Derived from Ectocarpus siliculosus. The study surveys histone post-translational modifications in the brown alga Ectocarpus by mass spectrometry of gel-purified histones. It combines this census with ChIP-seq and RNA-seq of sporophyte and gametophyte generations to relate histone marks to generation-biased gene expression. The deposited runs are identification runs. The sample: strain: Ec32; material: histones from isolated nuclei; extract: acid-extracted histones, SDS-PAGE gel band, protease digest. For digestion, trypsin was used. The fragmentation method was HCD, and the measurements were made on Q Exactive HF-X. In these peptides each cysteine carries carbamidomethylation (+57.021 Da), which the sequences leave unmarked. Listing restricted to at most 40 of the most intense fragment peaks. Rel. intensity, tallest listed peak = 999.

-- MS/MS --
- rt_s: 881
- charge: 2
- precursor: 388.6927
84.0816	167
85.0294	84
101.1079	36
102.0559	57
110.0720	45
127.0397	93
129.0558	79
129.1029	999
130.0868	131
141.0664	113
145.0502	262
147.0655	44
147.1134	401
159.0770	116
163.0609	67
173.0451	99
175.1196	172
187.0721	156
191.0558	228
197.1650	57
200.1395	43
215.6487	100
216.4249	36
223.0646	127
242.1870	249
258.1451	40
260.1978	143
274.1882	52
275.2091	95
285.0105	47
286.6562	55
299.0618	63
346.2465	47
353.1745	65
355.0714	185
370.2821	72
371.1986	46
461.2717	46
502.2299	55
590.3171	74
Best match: ADEDAKK
Confidence: 99%
Modified residues: none | Calculated monoisotopic mass: 775.3712 Da | Mass error: -0.5 ppm | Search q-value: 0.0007 | Measured neutral mass: 775.371 Da | Residues whose order the peaks leave open: none
Explained peaks:
  147.1134 y1
  275.2091 y2
  346.2465 y3
  461.2717 y4
  590.3171 y5
  353.1745 y6^2
  187.0721 b2
  129.1029 y1-18
  130.0868 y1-17
  286.6562 y5-18^2
  159.0770 a2
  84.0816 imm K-17
  101.1079 imm K
  102.0559 imm E